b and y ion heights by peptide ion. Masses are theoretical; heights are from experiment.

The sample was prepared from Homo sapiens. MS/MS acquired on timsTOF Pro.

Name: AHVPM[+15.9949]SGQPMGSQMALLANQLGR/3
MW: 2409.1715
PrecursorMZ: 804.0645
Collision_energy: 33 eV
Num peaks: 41
232.140 10 y2
308.172 24 b3
345.224 22 y3
405.224 22 b4
412.690 13 b8^2
461.216 51 b9^2
473.283 22 y4
526.736 40 b10^2
543.808 26 y10^2
552.260 30 b5
555.247 54 b11^2
587.326 47 y5
598.763 24 b12^2
607.837 37 y11^2
639.292 7 b6
658.363 100 y6
662.792 47 b13^2
696.313 8 b7
728.312 60 b14^2
763.831 38 b15^2
771.447 90 y7
793.911 38 y15^2
820.373 54 b16^2
824.372 21 b8
876.915 29 b17^2
884.531 31 y8
886.451 9 y17^2
912.434 20 b18^2
921.425 43 b9
955.568 28 y9
1033.484 25 b20^2
1052.011 29 y20^2
1052.465 31 b10
1086.609 35 y10
1090.026 16 b21^2
1109.487 14 b11
1196.519 22 b12
1214.667 26 y11
1324.577 11 b13
1358.721 14 y13
1455.618 19 b14

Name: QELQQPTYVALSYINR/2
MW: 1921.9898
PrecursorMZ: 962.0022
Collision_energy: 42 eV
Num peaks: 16
258.108 100 b2
289.162 87 y2
371.193 30 b3
402.246 79 y3
499.251 72 b4
565.309 57 y4
627.310 49 b5
652.341 54 y5
724.362 57 b6
765.425 29 y6
825.410 55 b7
836.462 41 y7
935.531 67 y8
1087.542 25 b9
1271.663 37 b11
1424.753 7 y12

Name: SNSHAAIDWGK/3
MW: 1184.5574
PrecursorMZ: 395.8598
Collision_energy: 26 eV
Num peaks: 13
204.134 53 y2
345.184 64 y6^2
390.214 100 y3
426.173 32 b4
449.233 52 y8^2
492.749 53 y9^2
497.210 28 b5
505.241 45 y4
568.247 21 b6
618.325 39 y5
689.362 35 y6
760.399 64 y7
796.358 38 b8

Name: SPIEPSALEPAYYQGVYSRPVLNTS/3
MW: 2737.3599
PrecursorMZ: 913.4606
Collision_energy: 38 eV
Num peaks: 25
298.176 19 b3
321.140 68 y3
427.219 66 b4
434.225 45 y4
437.243 35 y8^2
524.271 41 b5
596.820 21 y11^2
611.304 27 b6
630.346 32 y6
742.381 57 y13^2
786.447 42 y7
795.425 25 b8
873.479 37 y8
924.467 100 b9
972.479 45 y17^2
1021.520 37 b10
1036.542 40 y9
1055.018 24 b19^2
1092.557 34 b11
1135.611 47 y10
1153.079 52 b21^2
1192.632 15 y11
1255.620 42 b12
1266.642 22 b23^2
1418.684 17 b13

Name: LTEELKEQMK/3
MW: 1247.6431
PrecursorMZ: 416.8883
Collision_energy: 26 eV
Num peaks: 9
344.182 60 b3
406.212 77 y3
486.256 38 b8^2
517.763 82 y8^2
535.254 70 y4
663.349 100 y5
776.433 27 y6
905.476 25 y7
1034.519 30 y8

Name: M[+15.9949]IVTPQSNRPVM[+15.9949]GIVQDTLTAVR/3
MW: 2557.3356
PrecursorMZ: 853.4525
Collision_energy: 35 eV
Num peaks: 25
261.127 61 b2
274.187 25 y2
360.195 44 b3
446.272 35 y4
461.243 100 b4
558.296 21 b5
559.356 15 y5
620.329 26 b11^2
660.404 27 y6
693.847 12 b12^2
722.358 29 b13^2
773.386 31 b7
775.431 28 y7
778.900 31 b14^2
828.434 13 b15^2
892.463 48 b16^2
893.486 26 y16^2
903.489 14 y8
937.002 8 y17^2
1001.031 31 y18^2
1002.558 23 y9
1049.557 65 y19^2
1100.081 46 y20^2
1115.642 10 y10
1149.615 16 y21^2

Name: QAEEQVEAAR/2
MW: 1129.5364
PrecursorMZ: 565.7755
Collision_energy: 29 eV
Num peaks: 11
246.156 81 y2
317.193 51 y3
329.146 64 b3
446.236 61 y4
458.188 42 b4
545.304 100 y5
673.363 46 y6
685.315 28 b6
802.405 38 y7
931.448 43 y8
1002.485 46 y9

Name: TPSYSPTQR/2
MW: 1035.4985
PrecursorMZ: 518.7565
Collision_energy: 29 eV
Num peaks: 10
286.140 86 b3
303.178 37 y2
404.225 55 y3
449.203 30 b4
501.278 47 y4
588.310 100 y5
734.336 23 b7
751.373 50 y6
838.405 71 y7
935.458 29 y8

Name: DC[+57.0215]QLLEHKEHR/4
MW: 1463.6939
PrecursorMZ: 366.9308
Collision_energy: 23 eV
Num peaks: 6
276.065 44 b2
312.178 81 y2
353.691 66 y5^2
441.220 44 y3
448.700 100 b7^2
569.315 94 y4

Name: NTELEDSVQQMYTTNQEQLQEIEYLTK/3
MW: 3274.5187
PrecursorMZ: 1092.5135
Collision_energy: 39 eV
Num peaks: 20
345.140 75 b3
361.245 100 y3
458.225 59 b4
524.308 27 y4
587.267 57 b5
653.350 47 y5
702.294 56 b6
789.326 60 b7
868.939 70 y14^2
888.395 33 b8
895.477 47 y7
919.463 71 y15^2
1000.994 57 y16^2
1016.453 49 b9
1066.514 64 y17^2
1130.544 49 y18^2
1194.573 31 y19^2
1275.552 31 b11
1393.721 51 y11
1438.615 43 b12

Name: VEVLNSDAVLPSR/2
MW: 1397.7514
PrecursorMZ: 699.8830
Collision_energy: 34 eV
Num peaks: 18
229.118 66 b2
328.187 47 b3
359.204 55 y3
441.271 68 b4
472.288 100 y4
555.314 34 b5
571.356 54 y5
642.346 27 b6
642.393 25 y6
757.373 26 b7
757.420 52 y7
828.410 39 b8
844.452 66 y8
927.478 14 b9
958.495 43 y9
1071.579 88 y10
1170.648 25 y11
1299.690 22 y12

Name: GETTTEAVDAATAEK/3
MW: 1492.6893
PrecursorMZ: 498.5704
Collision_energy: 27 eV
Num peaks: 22
276.155 10 y2
288.119 10 b3
347.193 26 y3
353.174 11 y7^2
389.167 5 b4
402.709 11 y8^2
438.227 6 y9^2
448.240 38 y4
490.214 4 b5
519.277 48 y5
553.272 7 y11^2
590.314 44 y6
619.257 19 b6
690.294 16 b7
705.341 100 y7
789.362 4 b8
804.410 28 y8
875.447 18 y9
904.389 9 b9
1004.490 3 y10
1105.537 4 y11
1206.585 3 y12